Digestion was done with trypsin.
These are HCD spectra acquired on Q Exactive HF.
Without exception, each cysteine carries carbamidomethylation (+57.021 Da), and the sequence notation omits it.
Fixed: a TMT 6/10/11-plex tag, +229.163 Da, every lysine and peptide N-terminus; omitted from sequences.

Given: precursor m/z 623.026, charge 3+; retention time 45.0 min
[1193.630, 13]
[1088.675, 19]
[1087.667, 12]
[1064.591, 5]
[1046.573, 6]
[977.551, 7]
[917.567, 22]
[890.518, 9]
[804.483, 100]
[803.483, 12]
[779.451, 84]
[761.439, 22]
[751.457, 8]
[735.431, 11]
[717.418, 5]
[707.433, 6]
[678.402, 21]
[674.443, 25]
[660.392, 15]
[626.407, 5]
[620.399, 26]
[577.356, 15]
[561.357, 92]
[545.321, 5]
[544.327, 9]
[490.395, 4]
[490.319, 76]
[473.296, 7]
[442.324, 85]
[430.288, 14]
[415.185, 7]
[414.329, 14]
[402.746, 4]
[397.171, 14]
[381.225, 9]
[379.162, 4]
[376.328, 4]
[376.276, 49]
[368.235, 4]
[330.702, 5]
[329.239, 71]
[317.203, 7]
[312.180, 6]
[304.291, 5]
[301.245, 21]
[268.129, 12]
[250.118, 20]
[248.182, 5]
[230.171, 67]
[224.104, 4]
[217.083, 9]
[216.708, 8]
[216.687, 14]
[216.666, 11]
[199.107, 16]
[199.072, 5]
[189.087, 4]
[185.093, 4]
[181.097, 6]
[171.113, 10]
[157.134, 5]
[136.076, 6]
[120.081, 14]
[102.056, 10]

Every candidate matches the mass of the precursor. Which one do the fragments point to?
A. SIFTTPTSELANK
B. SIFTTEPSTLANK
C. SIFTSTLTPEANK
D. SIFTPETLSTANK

The answer is A, SIFTTPTSELANK. Totals of matched b and y ions: 14 for A, 10 for B, 7 for C and 7 for D.

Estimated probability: 0.99
Assigned peaks: 102.056: immonium E | 120.081: immonium F | 171.113: internal-TP-CO | 181.097: internal-TP-H2O | 189.087: internal-TS | 199.072: internal-SE-H2O | 199.107: internal-TP | 217.083: internal-SE | 230.171: intact tag | 317.203: b1+ | 376.276: y1+ | 415.185: internal-PTSE | 430.288: b2+ | 473.296: y2-NH3+ | 490.319: y2+ | 544.327: y3-NH3+ | 561.357: y3+ | 577.356: b3+ | 660.392: b4-H2O+ | 674.443: y4+ | 678.402: b4+ | 751.457: a5+ | 761.439: b5-H2O+ | 779.451: b5+ | 803.483: y5+ | 890.518: y6+ | 977.551: b7+ | 1046.573: b8-H2O+ | 1064.591: b8+ | 1193.630: b9+